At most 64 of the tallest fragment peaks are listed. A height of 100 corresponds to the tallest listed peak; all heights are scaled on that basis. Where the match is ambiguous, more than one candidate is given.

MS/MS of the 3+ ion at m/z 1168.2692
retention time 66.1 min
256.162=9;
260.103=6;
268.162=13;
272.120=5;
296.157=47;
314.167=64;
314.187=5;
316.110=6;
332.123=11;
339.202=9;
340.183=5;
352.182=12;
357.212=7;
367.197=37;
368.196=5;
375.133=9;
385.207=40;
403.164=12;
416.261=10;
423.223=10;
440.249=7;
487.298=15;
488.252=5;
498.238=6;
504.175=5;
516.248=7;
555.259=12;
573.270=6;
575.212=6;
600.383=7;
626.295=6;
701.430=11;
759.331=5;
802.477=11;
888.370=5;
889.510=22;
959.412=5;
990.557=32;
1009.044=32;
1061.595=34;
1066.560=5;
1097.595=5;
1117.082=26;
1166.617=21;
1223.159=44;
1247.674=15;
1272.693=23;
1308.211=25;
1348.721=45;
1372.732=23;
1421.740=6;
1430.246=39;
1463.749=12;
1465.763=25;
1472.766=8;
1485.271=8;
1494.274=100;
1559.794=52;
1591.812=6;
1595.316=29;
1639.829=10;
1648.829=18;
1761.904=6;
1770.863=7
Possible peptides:
#1 EALAMGADEAVLVTDRVLGGADTWATSTTIAGALR, near certain
Intensity explained: 87%
Species: Roseburia intestinalis
Observed mass: 3501.786 Da
Matched peaks:
- y4, 416.261
- y5, 487.298
- y6, 600.383
- y7, 701.430
- y8, 802.477
- y9, 889.510
- y10, 990.557
- y11, 1061.595
- y12, 1247.674
- y13, 1348.721
- y14, 1463.749
- y16, 1591.812
- y17, 1648.829
- y18, 1761.904
- y20 2+, 1009.044
- y21 2+, 1066.560
- y22 2+, 1117.082
- y23 2+, 1166.617
- y24 2+, 1223.159
- y25 2+, 1272.693
- y26 2+, 1308.211
- y27 2+, 1372.732
- y28 2+, 1430.246
- y29 2+, 1465.763
- y30 2+, 1494.274
- y31 2+, 1559.794
- y32 2+, 1595.316
- b3, 314.167
- b4, 385.207
- b5, 516.248
- b6, 573.270
- b8, 759.331
- b9, 888.370
- b10, 959.412
- y28-NH3 2+, 1421.740
- y30-H2O 2+, 1485.271
- b3-H2O, 296.157
- b4-H2O, 367.197
- b5-H2O, 498.238
- b6-H2O, 555.259
- b7-H2O, 626.295
- a4, 357.212
- a5, 488.252
- internal MGAD, 375.133
- internal DTW, 403.164

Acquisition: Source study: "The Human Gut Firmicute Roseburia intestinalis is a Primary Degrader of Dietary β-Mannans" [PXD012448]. Sample: Roseburia intestinalis L1-82. Recorded for this sample: strain: L1-82; genome: PRJNA30005; medium: YCFA with 0.5% glucose; time: mid-exponential phase. Digested with trypsin. Instrument used: Q Exactive. Fragmentation used: HCD.